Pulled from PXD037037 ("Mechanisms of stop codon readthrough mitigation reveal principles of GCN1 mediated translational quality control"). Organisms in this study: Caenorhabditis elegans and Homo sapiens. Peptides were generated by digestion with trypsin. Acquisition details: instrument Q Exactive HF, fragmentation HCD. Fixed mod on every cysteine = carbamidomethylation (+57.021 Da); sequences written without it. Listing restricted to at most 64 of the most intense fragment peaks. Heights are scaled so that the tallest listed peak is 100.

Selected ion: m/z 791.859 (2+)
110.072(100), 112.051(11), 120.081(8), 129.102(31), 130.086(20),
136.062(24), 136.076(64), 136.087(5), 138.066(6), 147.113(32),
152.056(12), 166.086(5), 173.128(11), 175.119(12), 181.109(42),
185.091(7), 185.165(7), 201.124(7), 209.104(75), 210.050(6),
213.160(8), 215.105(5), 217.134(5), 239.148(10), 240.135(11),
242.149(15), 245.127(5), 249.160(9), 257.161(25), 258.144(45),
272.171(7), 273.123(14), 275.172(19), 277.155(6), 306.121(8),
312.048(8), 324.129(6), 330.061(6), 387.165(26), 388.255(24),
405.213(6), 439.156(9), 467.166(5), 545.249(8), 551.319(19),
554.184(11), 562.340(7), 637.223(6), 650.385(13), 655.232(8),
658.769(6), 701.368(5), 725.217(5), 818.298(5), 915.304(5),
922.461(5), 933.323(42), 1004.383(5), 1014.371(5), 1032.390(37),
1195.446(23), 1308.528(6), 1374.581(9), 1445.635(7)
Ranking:
1. HADDDTYDVYLQK - very high, 99%
Molecular formula: C69H99N17O26; Calculated monoisotopic mass: 1581.6947 Da; Intensity explained: 73%; Bond coverage: 12 of 12; Residues the ladder does not order: none
Peak annotations:
| m/z | ion |
|---|---|
| 110.072 | immonium H |
| 209.104 | b2 |
| 136.076 | immonium Y |
| 258.144 | y2-NH3 |
| 933.323 | b8 |
| 181.109 | a2 |
| 1032.390 | b9 |
| 147.113 | y1 |
| 129.102 | y1-H2O |
| 257.161 | y2-H2O |
| 388.255 | y3 |
| 1195.446 | b10 |
| 130.086 | y1-NH3 |
| 275.172 | y2 |
| 551.319 | y4 |
| 242.149 | int LQ |
| 650.385 | y5 |
| 554.184 | b5 |
| 439.156 | b4 |
| 249.160 | int YL-CO |
| 655.232 | b6 |
| 306.121 | b3-H2O |
| 1445.635 | y12 |
| 637.223 | b6-H2O |
| 324.129 | b3 |
| 405.213 | int YLQ |
| 1308.528 | b11 |
| 277.155 | int YL |
| 915.304 | b8-H2O |
| 818.298 | b7 |
| 1014.371 | b9-H2O |
| 215.105 | int DV |
| 467.166 | b8++ |